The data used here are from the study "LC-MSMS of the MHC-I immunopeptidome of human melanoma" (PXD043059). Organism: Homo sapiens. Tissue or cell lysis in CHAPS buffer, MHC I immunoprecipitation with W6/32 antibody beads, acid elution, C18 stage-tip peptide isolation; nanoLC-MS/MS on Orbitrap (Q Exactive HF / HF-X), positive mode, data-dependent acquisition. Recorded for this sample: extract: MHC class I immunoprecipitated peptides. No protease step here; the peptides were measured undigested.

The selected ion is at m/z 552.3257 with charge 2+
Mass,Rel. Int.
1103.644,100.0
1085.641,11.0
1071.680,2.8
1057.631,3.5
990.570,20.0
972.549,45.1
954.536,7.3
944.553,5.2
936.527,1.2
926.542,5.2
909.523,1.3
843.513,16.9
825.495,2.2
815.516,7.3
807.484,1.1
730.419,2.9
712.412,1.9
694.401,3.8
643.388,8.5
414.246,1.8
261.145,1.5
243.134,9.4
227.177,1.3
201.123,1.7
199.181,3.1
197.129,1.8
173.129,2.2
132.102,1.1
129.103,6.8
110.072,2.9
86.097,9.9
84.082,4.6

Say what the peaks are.
132.102 y1, 261.145 y2, 414.246 b3, 643.388 b5, 730.419 b6, 843.513 b7, 972.549 b8, 243.134 y2-H2O, 712.412 b6-H2O, 825.495 b7-H2O, 954.536 b8-H2O, 815.516 a7, 944.553 a8, 1103.644 p, 84.082 Imm-K-NH3, 86.097 Imm-L/I

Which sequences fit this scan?
* REKTKSLEI [very high]

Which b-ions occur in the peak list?
b3, b5, b6, b7 and b8.

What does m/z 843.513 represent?
m/z 843.513: b7, the first 7 residues (REKTKSL), charge 1+.